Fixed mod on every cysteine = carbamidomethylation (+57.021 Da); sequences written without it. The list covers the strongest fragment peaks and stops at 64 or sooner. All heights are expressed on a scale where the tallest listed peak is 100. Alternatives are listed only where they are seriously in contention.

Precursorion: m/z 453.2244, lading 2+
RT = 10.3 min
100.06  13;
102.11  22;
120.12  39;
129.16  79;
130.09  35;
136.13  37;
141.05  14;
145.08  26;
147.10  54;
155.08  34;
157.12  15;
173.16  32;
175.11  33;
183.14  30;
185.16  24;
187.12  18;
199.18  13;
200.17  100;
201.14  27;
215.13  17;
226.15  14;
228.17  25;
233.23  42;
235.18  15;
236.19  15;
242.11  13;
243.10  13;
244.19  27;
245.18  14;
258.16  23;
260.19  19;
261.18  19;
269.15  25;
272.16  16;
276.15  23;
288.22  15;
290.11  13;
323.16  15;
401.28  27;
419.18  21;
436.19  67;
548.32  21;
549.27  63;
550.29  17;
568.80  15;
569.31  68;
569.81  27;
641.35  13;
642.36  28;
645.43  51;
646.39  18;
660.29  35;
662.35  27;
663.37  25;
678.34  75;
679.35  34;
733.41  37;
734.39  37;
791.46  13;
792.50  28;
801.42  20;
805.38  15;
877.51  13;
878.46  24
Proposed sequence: NLELCEK (99%)
PTMs: only the fixed ones | Calculated monoisotopic mass: 904.4324 Da | Explained intensity: 32% | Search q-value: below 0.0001 | Source protein: Oxidoreductase domain protein (Nmar_0171, A9A1U6) | Protein positions: 292-298 | Organism: Nitrosopumilus maritimus | Residues the ladder does not order: none
Marked peaks:
129.16,y1-H2O
147.10,y1
200.17,a2
228.17,b2
258.16,y2-H2O
276.15,y2
419.18,y3-NH3
436.19,y3
549.27,y4
550.29,y4 iso1
678.34,y5
679.35,y5 iso1
791.46,y6

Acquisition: Organism of origin: Nitrosopumilus maritimus SCM1. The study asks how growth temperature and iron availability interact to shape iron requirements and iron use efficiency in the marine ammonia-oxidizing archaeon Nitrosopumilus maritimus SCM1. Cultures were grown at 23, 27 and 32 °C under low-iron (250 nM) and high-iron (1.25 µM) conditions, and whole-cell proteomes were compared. Sample conditions: strain: SCM1; material: whole cells; medium: trace metal clean medium with 1 mM ammonia. Peptides were produced with trypsin as the protease. MS/MS acquired on Orbitrap Fusion. Expect fragment mass errors of up to 0.5 m/z.